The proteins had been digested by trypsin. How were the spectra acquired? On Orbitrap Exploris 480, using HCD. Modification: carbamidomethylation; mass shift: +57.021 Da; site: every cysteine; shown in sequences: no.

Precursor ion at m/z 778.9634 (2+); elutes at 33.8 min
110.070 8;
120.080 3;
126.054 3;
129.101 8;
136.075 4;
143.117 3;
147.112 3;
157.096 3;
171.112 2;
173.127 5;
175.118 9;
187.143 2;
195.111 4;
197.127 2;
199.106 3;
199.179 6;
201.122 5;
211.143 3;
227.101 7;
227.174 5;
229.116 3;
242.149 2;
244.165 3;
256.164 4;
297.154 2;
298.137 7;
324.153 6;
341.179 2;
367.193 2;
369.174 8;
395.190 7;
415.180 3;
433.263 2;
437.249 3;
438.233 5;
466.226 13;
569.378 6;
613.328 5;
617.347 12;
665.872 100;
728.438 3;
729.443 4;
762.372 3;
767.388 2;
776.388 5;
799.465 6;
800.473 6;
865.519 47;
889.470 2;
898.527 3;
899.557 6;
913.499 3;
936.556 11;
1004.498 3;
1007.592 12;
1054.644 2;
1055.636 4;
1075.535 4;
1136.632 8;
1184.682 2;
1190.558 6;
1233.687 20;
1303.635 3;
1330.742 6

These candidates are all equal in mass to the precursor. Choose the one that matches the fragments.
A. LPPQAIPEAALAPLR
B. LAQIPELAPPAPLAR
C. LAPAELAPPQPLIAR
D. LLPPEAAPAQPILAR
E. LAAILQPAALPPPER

D, that is, LLPPEAAPAQPILAR. The counts of b and y ions that match are 3 for A, 1 for B, 2 for C, 12 for D and 2 for E.

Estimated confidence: very strong
Peak identities:
175.118,y1
195.111,internal PP
199.106,internal PE-CO
199.179,a2
211.143,internal LP
227.101,internal PE
227.174,b2
297.154,internal PAQ
298.137,internal PEA
324.153,internal PPE
369.174,internal PEAA
395.190,internal PPEA
433.263,y8²⁺
466.226,internal PPEAA
569.378,y5
617.347,y12²⁺
665.872,y13²⁺
865.519,y8
936.556,y9
1007.592,y10
1136.632,y11
1233.687,y12
1330.742,y13